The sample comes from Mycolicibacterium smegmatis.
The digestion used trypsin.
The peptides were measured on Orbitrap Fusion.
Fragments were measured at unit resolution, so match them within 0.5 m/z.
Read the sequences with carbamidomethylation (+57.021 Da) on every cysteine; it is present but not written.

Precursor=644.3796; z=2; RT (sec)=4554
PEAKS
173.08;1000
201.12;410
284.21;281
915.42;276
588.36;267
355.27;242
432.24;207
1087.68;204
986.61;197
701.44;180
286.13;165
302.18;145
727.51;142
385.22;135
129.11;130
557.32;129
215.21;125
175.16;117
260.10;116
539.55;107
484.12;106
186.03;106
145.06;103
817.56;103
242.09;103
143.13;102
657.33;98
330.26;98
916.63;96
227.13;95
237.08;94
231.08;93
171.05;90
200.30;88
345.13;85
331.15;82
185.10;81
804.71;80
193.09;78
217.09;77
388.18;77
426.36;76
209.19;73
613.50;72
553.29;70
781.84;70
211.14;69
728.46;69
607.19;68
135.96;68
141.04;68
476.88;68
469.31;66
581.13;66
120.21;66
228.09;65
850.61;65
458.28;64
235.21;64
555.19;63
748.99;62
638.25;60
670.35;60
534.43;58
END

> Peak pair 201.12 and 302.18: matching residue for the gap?
A residue mass of 101.05, that of threonine (T), matches the observed gap of 101.06.

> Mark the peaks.
y(1)-18 129.11, a(2) 173.08, b(2) 201.12, y(2)-18 242.09, y(2) 260.10, b(3)-18 284.21, b(3) 302.18, a(4) 345.13, b(4)-18 355.27, y(4) 432.24, y(9)(2+) 458.28, y(6) 588.36, y(7) 701.44, y(9) 915.42, y(10) 986.61, y(11) 1087.68

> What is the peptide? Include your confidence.
SLTAVDLGVTALK, probability 99%

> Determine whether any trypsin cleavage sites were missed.
Zero.